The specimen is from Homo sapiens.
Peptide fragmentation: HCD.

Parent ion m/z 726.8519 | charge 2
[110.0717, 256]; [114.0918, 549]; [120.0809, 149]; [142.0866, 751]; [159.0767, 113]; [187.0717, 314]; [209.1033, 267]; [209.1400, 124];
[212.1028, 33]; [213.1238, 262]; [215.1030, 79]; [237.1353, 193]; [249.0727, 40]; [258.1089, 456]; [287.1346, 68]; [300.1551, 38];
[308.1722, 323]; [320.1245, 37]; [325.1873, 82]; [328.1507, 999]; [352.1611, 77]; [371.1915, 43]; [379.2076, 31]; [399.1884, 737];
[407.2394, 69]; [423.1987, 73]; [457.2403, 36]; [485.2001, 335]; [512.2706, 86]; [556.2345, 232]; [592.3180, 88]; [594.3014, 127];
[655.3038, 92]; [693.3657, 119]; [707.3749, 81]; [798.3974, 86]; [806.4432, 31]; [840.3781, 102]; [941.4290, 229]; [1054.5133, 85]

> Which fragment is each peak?
110.0717 -> imm. H, 114.0918 -> a1+, 142.0866 -> b1+, 159.0767 -> AD-CO internal, 187.0717 -> AD internal, 209.1033 -> AH internal, 209.1400 -> HV-CO internal, 213.1238 -> b2+, 215.1030 -> VD internal, 237.1353 -> HV internal, 249.0727 -> y2+, 258.1089 -> ADA internal, 287.1346 -> TNA internal, 300.1551 -> a3+, 308.1722 -> VAH internal, 328.1507 -> b3+, 352.1611 -> HVD internal, 371.1915 -> a4+, 379.2076 -> AVAH internal, 399.1884 -> b4+, 407.2394 -> VAHV internal, 423.1987 -> AHVD internal, 485.2001 -> y4+, 512.2706 -> b5+, 556.2345 -> y5+, 594.3014 -> b12-NH3++, 655.3038 -> y6+, 798.3974 -> b8+, 840.3781 -> y8+, 941.4290 -> y9+, 1054.5133 -> y10+

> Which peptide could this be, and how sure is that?
[+42.0106]-VADALTNAVAHVDD 99%

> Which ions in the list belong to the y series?
y2, y4, y5, y6, y8, y9 and y10.